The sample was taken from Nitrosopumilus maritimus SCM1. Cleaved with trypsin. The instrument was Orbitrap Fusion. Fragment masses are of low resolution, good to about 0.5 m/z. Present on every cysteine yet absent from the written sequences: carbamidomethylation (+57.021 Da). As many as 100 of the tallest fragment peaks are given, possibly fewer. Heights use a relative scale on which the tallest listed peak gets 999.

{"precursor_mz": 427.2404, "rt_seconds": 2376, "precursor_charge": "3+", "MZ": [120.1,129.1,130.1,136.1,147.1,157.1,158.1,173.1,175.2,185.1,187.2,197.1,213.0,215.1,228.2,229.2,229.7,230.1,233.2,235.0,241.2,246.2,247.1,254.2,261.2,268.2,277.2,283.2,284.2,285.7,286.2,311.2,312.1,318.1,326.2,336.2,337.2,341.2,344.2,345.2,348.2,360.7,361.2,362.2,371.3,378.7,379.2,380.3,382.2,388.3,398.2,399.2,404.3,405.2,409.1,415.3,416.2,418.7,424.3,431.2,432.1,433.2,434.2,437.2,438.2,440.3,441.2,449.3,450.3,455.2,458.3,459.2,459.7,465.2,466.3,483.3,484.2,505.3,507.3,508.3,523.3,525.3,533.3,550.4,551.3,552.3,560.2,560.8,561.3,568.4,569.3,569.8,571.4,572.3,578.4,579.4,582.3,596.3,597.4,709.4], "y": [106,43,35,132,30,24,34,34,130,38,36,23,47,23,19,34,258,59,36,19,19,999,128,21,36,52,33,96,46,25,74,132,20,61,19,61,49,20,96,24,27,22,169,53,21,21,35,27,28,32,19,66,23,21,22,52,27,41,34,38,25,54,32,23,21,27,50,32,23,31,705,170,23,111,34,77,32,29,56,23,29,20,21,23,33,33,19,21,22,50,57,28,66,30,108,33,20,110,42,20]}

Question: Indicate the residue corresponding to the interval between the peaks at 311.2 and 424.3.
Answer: Between the peaks lies a gap of 113.1, matching leucine or isoleucine (L/I), for which the residue mass is 113.1.

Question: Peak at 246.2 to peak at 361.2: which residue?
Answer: The match is aspartate (D): gap 115.0, residue mass 115.0.

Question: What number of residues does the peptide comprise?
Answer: Length: 11 residues.

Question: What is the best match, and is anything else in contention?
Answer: YFITAIIPDAR 99%

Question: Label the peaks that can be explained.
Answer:
m/z 175.2: y(1)+
m/z 246.2: y(2)+
m/z 361.2: y(3)+
m/z 458.3: y(4)+
m/z 229.7: y(4)++
m/z 571.4: y(5)+
m/z 311.2: b(2)+
m/z 424.3: b(3)+
m/z 525.3: b(4)+
m/z 596.3: b(5)+
m/z 709.4: b(6)+
m/z 344.2: y(3)-NH3+
m/z 578.4: b(5)-H2O+
m/z 283.2: a(2)+
m/z 120.1: imm(F)
m/z 136.1: imm(Y)
m/z 362.2: y(3)+ M+1
m/z 459.2: y(4)+ M+1
m/z 572.3: y(5)+ M+1
m/z 579.4: b(5)-H2O+ M+1
m/z 597.4: b(5)+ M+1

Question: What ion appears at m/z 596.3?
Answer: That's b(5)+ at m/z 596.3, in other words the first 5 residues (YFITA), charge 1+.

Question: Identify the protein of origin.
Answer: Nitrogen regulatory protein P-II (Nmar_0587, A9A354), residues 61 to 71.

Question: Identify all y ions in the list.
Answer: y1, y2, y3, y4 and y5.

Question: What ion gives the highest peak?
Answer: It is y(2)+ at m/z 246.2: the last 2 residues (AR), charge 1+.